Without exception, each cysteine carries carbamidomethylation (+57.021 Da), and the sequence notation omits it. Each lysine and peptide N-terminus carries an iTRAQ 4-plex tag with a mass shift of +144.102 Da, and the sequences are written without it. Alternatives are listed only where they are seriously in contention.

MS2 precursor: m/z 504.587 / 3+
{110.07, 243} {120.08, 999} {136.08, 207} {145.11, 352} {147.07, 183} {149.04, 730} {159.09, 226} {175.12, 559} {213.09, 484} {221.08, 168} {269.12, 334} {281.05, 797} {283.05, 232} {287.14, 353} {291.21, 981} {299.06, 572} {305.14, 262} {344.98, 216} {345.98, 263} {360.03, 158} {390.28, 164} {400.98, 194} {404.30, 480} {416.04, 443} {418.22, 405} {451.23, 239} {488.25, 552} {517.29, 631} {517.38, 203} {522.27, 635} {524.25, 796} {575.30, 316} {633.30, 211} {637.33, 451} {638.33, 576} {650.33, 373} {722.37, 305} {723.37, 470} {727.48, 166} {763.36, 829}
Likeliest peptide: CLVMDVQAFER - 99%
Formula: C62[13C]3H106N17[15N]O19S2
Monoisotopic mass: 1510.7394 Da
Explained intensity: 35%
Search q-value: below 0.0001
Protein match: cAMP-dependent protein kinase type II-alpha regulatory subunit (Prkar2a, P12367)
Organism: Mus musculus
Stretches of unproven order: M4-D5, F9-E10
What each peak is: 120.08 (F immonium), 763.36 (b5), 522.27 (y4), 517.29 (b3), 175.12 (y1), 418.22 (b2), 650.33 (y5), 287.14 (y2-NH3), 145.11 (cleaved tag), 305.14 (b1), 451.23 (y3), 633.30 (y5-NH3)

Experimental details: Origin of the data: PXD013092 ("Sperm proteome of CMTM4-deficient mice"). Material from Mus musculus was analysed. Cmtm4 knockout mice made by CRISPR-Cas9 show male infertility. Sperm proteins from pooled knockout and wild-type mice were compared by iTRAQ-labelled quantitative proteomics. Experimental condition: material: sperm; itraq mix: Cmtm4 knockout and wild type. The proteins were cleaved with trypsin. Data were collected on Q Exactive.